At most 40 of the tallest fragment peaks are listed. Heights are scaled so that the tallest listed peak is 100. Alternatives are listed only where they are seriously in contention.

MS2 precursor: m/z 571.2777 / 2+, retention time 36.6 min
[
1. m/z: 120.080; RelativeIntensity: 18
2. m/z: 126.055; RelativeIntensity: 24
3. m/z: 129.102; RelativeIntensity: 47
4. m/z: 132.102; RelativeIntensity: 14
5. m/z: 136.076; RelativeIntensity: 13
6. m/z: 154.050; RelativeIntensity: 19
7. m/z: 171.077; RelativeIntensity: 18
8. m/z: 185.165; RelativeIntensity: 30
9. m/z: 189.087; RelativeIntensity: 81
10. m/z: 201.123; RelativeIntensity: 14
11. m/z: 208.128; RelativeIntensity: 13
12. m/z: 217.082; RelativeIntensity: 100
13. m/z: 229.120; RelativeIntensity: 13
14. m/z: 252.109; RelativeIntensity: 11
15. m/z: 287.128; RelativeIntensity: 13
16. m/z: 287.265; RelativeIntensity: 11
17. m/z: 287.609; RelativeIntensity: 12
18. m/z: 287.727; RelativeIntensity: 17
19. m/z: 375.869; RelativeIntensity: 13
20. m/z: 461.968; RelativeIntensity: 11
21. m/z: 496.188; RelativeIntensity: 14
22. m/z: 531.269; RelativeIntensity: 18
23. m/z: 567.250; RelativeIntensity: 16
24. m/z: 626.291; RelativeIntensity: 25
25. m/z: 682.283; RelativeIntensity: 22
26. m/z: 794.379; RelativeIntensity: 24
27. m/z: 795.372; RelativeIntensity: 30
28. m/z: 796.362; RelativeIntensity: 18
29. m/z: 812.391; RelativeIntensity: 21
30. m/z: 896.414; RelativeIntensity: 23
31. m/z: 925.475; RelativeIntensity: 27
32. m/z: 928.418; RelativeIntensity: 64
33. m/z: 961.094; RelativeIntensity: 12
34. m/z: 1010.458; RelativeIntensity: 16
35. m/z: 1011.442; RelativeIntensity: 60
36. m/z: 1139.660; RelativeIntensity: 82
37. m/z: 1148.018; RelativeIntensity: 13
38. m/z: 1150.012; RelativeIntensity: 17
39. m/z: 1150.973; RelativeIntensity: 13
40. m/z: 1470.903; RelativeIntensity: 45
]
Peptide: SELSVHNENL
Confidence: high
Could also be: none close
Mass error: -0.2 ppm; Matched intensity: 36%; Residues whose order the peaks leave open: S1-E2, S4-V5, H6-E8
Fragment ions:
- b2, 217.082
- a2, 189.087
- y7-NH3, 795.372
- y8, 925.475
- y5, 626.291
- y7-H2O, 794.379
- b8, 896.414
- y7, 812.391
- b9, 1010.458
- y1, 132.102
- y2-NH3, 229.120

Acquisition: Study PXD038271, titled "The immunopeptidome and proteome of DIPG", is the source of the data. Taxon: Homo sapiens. No protease step here; the peptides were measured undigested.